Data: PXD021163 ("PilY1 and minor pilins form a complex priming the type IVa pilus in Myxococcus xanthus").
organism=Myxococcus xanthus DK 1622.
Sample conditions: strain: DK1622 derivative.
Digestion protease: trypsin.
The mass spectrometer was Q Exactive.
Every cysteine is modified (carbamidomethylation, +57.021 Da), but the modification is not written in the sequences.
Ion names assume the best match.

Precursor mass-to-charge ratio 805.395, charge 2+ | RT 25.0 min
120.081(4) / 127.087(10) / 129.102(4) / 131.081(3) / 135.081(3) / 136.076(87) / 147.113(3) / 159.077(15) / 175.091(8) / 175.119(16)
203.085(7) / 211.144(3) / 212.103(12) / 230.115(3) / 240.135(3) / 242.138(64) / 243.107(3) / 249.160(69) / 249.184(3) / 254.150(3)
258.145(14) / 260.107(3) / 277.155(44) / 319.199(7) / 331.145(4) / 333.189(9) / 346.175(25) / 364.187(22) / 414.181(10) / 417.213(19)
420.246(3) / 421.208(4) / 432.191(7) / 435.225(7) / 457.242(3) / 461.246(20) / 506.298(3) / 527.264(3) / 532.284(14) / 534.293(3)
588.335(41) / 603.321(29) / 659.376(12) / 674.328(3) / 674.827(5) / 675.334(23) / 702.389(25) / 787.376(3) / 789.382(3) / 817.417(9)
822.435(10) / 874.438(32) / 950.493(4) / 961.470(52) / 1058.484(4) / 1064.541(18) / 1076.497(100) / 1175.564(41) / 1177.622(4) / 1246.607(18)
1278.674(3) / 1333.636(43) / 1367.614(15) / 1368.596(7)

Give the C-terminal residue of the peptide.
Arginine, R.

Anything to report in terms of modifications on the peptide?
No.

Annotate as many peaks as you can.
1076.497 y(12), 136.076 immonium Y, 249.160 a(2), 961.470 y(11), 277.155 b(2), 1333.636 y(15), 1175.564 y(13), 874.438 y(10), 603.321 y(7), 702.389 y(8), 346.175 b(3)-H2O, 364.187 b(3), 461.246 y(5), 417.213 b(4)-H2O, 1246.607 y(14), 175.119 y(1), 159.077 internal-SA, 532.284 y(6), 258.145 internal-SAV, 212.103 internal-AAS-H2O, 817.417 y(9), 333.189 y(3), 435.225 b(4), 1058.484 y(12)-H2O, 506.298 a(5), 240.135 internal-SAV-H2O, 131.081 internal-SA-CO, 534.293 b(5), 230.115 internal-AAS

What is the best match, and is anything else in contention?
YLSAVDSGDVAAGAASR
Probability correct: 99%
Looks chimeric with: AMQTINQYAPATATK, charge 2, m/z 804.91; its peaks: 147.113 y(1), 203.085 b(2), 319.199 y(3), 331.145 b(3), 420.246 y(4), 432.191 b(4), 588.335 y(6), 659.376 y(7), 787.376 b(7), 822.435 y(8), 950.493 y(9), 1064.541 y(10), 1177.622 y(11), 1278.674 y(12)